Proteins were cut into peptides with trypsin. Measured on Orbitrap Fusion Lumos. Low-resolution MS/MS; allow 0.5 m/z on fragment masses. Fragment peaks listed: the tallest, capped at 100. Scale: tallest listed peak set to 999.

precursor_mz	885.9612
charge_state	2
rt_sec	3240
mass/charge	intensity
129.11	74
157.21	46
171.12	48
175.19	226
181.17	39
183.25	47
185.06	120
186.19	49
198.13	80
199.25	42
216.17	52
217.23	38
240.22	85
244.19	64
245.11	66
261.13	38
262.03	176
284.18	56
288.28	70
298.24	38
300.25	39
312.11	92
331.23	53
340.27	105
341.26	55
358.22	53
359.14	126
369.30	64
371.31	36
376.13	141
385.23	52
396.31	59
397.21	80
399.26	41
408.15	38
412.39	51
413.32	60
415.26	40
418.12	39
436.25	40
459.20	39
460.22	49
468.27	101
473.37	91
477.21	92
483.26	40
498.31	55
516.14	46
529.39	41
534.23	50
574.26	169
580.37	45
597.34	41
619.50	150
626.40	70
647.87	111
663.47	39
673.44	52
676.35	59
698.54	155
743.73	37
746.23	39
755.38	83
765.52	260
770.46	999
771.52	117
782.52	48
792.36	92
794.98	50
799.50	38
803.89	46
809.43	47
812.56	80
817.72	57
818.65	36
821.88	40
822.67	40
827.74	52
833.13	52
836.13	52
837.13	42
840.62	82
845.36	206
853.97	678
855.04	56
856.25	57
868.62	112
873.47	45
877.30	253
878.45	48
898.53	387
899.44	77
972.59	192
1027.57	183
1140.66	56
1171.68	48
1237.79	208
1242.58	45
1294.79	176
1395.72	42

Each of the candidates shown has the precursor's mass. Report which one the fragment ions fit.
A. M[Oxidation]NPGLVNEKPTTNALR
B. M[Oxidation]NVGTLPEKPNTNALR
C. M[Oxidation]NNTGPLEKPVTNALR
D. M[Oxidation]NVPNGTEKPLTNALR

C
Match counts for b and y ions: 10 for A, 10 for B, 23 for C and 8 for D.

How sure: 0.99
What each peak is:
* 175.19 = y1
* 244.19 = b2-H2O
* 245.11 = b2-NH3
* 262.03 = b2
* 288.28 = y2
* 358.22 = b3-H2O
* 359.14 = b3-NH3
* 376.13 = b3
* 459.20 = b4-H2O
* 460.22 = b4-NH3
* 473.37 = y4
* 477.21 = b4
* 516.14 = b5-H2O
* 534.23 = b5
* 574.26 = y5
* 619.50 = y11^2
* 647.87 = y12^2
* 673.44 = y6
* 698.54 = y13^2
* 755.38 = y14^2
* 770.46 = y7
* 771.52 = y7 isotope
* 845.36 = a8
* 873.47 = b8
* 898.53 = y8
* 899.44 = y8 isotope
* 1027.57 = y9
* 1140.66 = y10
* 1237.79 = y11
* 1294.79 = y12